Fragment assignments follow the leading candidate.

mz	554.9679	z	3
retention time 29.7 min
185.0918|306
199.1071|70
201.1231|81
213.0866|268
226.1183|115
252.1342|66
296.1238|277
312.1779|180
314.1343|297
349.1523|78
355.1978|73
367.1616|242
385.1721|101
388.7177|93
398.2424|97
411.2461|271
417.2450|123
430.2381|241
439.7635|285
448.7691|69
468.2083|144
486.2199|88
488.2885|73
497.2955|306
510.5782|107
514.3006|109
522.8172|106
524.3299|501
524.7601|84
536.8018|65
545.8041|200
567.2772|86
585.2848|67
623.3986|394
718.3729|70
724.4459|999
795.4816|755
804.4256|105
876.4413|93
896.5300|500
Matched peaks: 417.2450 -> y4 | 430.2381 -> y8^2+ | 718.3729 -> y13^2+ | 804.4256 -> b7 | 524.7601 -> b9^2+ +PM(+15.99) | 398.2424 -> y8-CH4SO^2+
Shortlist:
1. VKDKDAFPM(+15.99)VVVGNK - 0.90
Modified residues: oxidation on M9
Theoretical neutral mass: 1661.8811 Da
Error: +0.5 ppm
Explained intensity: 9%
Bond coverage: 4 of 14
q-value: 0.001
Observed mass: 1661.882 Da

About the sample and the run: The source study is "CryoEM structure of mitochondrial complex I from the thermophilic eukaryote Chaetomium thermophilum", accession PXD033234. Species: Thermochaetoides thermophila. The sample: material: purified mitochondrial complex I. Digested with trypsin. Instrument: Orbitrap Fusion Lumos, HCD.